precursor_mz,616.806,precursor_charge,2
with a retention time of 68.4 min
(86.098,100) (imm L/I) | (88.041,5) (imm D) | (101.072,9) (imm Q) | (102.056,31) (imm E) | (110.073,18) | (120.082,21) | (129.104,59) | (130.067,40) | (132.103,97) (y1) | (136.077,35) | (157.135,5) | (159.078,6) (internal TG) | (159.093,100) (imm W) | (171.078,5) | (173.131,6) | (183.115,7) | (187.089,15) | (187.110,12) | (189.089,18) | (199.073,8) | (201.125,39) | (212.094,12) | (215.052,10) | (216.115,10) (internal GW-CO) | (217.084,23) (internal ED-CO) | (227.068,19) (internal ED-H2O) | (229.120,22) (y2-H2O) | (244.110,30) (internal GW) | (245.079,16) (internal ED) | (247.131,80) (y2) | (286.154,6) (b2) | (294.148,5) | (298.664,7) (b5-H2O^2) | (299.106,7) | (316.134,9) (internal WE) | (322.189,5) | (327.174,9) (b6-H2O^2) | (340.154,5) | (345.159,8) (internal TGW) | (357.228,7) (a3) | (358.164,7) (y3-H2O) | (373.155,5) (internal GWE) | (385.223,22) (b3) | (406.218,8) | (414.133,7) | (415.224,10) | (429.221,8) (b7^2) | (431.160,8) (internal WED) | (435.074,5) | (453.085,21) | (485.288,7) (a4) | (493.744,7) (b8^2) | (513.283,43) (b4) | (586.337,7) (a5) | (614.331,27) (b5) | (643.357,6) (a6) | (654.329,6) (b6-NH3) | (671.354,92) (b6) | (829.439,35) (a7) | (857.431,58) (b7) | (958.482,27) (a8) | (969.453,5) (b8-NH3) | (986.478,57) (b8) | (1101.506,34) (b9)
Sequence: REVQTGWEDL
Chance of being right: 0.99
PTMs: none; Formula: C53H81N15O19; Calculated monoisotopic mass: 1231.5833 Da; Backbone bonds with an ion: 8 of 9; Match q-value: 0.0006; Source protein: Spectrin beta chain, non-erythrocytic 2 (SPTBN2, O15020)

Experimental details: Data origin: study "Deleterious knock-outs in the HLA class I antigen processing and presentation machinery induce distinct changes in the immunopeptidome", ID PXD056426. Source organism: Homo sapiens. Experimental condition: strain: HAP1; material: cultured cells; extract: HLA class I immunopeptides (W6/32 immunoprecipitation). Measurement was carried out with no protease digestion. For these measurements the instrument was Q Exactive HF and fragmentation was done by HCD.